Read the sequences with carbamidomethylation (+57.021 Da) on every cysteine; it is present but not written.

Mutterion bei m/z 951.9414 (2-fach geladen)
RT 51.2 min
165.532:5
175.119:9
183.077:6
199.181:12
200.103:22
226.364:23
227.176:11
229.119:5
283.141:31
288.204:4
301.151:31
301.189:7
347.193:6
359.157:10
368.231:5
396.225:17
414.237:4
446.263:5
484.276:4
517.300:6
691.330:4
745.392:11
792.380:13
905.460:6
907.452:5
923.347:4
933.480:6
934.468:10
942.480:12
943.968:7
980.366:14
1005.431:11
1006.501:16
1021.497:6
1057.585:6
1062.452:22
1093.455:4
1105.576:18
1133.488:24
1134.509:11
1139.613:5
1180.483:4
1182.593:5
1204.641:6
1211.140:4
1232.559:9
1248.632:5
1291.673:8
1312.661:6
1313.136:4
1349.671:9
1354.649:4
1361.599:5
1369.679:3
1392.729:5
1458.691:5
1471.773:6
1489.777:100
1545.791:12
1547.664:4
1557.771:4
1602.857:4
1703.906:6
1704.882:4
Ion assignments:
| m/z | ion |
|---|---|
| 175.12 | y1 |
| 1005.43 | y8 |
| 1062.45 | y9 |
| 1133.49 | y10 |
| 1232.56 | y11 |
| 1361.60 | y12 |
| 1547.66 | y14 |
| 227.18 | b2 |
| 199.18 | a2 |
Peptide call: LLEGEEVAGPLDESCER
ID confidence: 99%
Mods: only the fixed ones; Formula: C78H127N21O32S; Calculated mass: 1901.8677 Da; Share of listed intensity explained: 16%; Backbone bonds with an ion: 8 of 16; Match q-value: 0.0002; Organism: Homo sapiens
Probable co-eluting peptide: KDDPVTNLNNAFEVAEK, charge 2, m/z 952.47; its peaks: y3 347.19, b3 359.16, y4 446.26, y8 907.45, y9 1021.50, y12 1349.67, b13 1458.69, y14 1545.79

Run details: Species sampled: Homo sapiens. The sample: strain: MCF7; material: cells; extract: pan-14-3-3 immunoprecipitation. Protein cleavage by trypsin. Acquired on Orbitrap Exploris 480 with HCD.